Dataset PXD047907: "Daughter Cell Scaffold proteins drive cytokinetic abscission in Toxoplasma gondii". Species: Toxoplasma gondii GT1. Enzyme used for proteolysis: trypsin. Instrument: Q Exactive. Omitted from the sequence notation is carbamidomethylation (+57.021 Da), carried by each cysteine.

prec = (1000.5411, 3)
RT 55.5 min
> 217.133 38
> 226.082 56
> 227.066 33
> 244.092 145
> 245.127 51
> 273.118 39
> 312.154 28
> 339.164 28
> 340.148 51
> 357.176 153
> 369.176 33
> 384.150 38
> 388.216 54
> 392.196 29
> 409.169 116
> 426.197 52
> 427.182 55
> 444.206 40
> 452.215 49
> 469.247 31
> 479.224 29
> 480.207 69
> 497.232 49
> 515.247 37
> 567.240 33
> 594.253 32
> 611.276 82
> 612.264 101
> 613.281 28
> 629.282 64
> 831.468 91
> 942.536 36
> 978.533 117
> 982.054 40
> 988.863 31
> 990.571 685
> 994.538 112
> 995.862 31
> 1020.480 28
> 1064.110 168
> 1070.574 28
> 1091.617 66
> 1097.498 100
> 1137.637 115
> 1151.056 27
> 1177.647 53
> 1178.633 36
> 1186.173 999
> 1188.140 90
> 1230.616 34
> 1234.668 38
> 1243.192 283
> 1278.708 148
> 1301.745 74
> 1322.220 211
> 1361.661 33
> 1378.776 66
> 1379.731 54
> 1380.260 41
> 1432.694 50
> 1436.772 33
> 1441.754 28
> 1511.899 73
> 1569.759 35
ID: QDLSANPFFPSQRPLPLLFGSAVQTLR
Chance of being right: 99%
Modified residues: none
Elemental formula: C138H215N37O38
Precursor mass error: -0.5 ppm
Source protein: Uncharacterized protein (TGGT1_219710, S7V1S4)
Protein positions: 719-745
Organism: Toxoplasma gondii
Precursor neutral mass: 2998.601 Da
Residues whose order the peaks leave open: Q1-D2, P10-R13, P14-L15, P16-L17, G20-R27
Matched peaks:
1186.17 y21(2+)
990.57 y18(2+)
1243.19 y22(2+)
1322.22 y24(2+)
1064.11 y19(2+)
357.18 b3
1278.71 y23(2+)
244.09 b2
978.53 y9
1137.64 y20(2+)
994.54 p-H2O(3+)
612.26 b6-NH3
831.47 y8
611.28 b6-H2O
1301.75 y12
1511.90 y14
1091.62 y10
1378.78 y25(2+)
629.28 b6
226.08 b2-H2O
427.18 b4-NH3
1177.65 y21-NH3(2+)
426.20 b4-H2O
340.15 b3-NH3
245.13 int PF
497.23 b5-H2O
982.05 y18-NH3(2+)
444.21 b4
273.12 int SAN
217.13 int PF-CO
1234.67 y22-NH3(2+)
515.25 b5
227.07 b2-NH3
392.20 int PFF
1020.48 b9
339.16 b3-H2O